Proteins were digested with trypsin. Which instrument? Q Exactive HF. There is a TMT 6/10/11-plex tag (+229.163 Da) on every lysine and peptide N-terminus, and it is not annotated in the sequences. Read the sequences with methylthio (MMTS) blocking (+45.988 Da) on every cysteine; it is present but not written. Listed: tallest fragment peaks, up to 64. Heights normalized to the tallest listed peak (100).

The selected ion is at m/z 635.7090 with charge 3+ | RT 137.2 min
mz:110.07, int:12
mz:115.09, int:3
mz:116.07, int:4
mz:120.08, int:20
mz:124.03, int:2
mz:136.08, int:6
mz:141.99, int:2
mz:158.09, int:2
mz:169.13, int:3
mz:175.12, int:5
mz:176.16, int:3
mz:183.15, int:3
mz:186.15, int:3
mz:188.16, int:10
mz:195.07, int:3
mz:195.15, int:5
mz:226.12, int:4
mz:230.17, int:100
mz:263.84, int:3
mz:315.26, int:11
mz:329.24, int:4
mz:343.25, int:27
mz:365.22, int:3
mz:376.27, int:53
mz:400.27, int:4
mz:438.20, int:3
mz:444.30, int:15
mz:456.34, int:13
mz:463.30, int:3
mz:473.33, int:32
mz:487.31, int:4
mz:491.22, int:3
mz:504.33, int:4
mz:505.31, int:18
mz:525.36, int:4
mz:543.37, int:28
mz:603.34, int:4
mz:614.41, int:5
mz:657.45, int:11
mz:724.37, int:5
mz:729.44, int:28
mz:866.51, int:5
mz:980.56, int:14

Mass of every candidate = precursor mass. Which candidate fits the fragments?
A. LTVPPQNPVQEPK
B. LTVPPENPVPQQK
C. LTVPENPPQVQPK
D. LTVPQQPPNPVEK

LTVPPENPVPQQK, candidate B.

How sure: high
Assignments: 230.17 (whole tag), 315.26 (a1), 343.25 (b1), 365.22 (y4^2), 376.27 (y1), 438.20 (internal PPEN), 444.30 (b2), 487.31 (y2-NH3), 504.33 (y2), 525.36 (b3-H2O), 543.37 (b3), 729.44 (y4), 866.51 (b6), 980.56 (b7)